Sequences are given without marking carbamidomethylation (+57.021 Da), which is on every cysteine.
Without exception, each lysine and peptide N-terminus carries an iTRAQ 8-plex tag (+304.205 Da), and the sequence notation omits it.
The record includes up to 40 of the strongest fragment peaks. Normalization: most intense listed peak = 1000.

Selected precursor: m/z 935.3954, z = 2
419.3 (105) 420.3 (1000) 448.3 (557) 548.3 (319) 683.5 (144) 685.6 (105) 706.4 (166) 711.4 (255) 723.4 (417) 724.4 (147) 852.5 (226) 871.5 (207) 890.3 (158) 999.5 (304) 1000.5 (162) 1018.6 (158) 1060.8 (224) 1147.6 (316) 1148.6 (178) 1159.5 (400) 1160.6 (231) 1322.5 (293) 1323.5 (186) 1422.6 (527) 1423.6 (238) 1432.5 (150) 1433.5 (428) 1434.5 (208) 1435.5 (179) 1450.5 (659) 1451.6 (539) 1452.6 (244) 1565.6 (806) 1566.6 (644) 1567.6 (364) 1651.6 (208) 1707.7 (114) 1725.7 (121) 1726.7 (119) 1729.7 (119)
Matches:
- DQYCFECDCIR - 0.99
Chemical formula: C70[13C]7H116N21[15N]O26S3
Precursor error: -1.9 ppm
Share of listed intensity explained: 79%
Backbone bonds with an ion: 7 of 10
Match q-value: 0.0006
Order taken from the database: C7-D8, C9-R11
Interpreted peaks: 420.3 -> b1, 448.3 -> y3, 548.3 -> b2, 683.5 -> a3, 711.4 -> b3, 723.4 -> y5, 724.4 -> y5 iso1, 852.5 -> y6, 871.5 -> b4, 999.5 -> y7, 1018.6 -> b5, 1147.6 -> b6, 1148.6 -> b6 iso1, 1159.5 -> y8, 1160.6 -> y8 iso1, 1322.5 -> y9, 1323.5 -> y9 iso1, 1422.6 -> b8, 1423.6 -> b8 iso1, 1433.5 -> y10-NH3, 1434.5 -> y10-NH3 iso1, 1450.5 -> y10, 1451.6 -> y10 iso1, 1565.6 -> b9-NH3, 1566.6 -> b9-NH3 iso1

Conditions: The sample material stems from Rattus rattus. Protease used: trypsin. Note that the data were acquired on LTQ Orbitrap Velos with CID fragmentation. Fragments were measured at unit resolution, so match them within 0.5 m/z.